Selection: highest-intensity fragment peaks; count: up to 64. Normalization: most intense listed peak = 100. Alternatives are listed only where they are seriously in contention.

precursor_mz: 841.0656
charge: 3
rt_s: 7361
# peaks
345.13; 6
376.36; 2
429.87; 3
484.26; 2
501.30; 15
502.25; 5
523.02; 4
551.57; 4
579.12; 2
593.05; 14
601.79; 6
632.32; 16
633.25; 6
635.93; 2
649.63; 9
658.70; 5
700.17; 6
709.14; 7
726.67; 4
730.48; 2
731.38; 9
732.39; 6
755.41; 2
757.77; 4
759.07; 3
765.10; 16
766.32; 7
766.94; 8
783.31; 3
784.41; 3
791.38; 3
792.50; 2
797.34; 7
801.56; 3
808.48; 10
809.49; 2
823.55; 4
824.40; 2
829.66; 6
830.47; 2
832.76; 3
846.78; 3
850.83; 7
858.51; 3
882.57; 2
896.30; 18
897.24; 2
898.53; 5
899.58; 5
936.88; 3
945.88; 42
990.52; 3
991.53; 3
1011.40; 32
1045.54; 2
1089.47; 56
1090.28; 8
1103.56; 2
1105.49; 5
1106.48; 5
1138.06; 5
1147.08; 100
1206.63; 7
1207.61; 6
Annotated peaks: 345.13 y3 +DPN | 501.30 y4 +R | 632.32 y5 +M | 731.38 y6 +V | 990.52 y8 +C[+57.0215]V | 1105.49 y9 +D | 1206.63 y10 +T | 858.51 b5 | 601.79 b8²⁺ +WGT | 945.88 b14²⁺ | 1011.40 b15²⁺ +M | 1089.47 b16²⁺ +R | 765.10 b17³⁺ +D | 484.26 y4-NH3 | 593.05 b8-H2O²⁺ | 649.63 b9-H2O²⁺ | 896.30 b13²⁺ or y15²⁺ | 502.25 y4 isotope | 633.25 y5 isotope
Suggested sequence: [+229.1629]-SHFEQWGTLTDC[+57.0215]VVMRDPN
Posterior probability: 0.99
Formula: C106[13C]4H166N29[15N]O34S2
Calculated mass: 2520.1729 Da
Explained intensity: 49%
Backbone bonds with an ion: 10 of 18
Termini: one end was not made by the enzyme
Order not shown by the fragments: S1-Q5, W6-T8, C12-V13, P18-N19

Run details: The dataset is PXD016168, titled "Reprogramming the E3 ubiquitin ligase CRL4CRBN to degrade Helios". Organism(s): Homo sapiens. The sample was digested using trypsin. Spectra were recorded on Orbitrap Fusion Lumos using CID fragmentation. Fragments were measured at unit resolution, so match them within 0.5 m/z.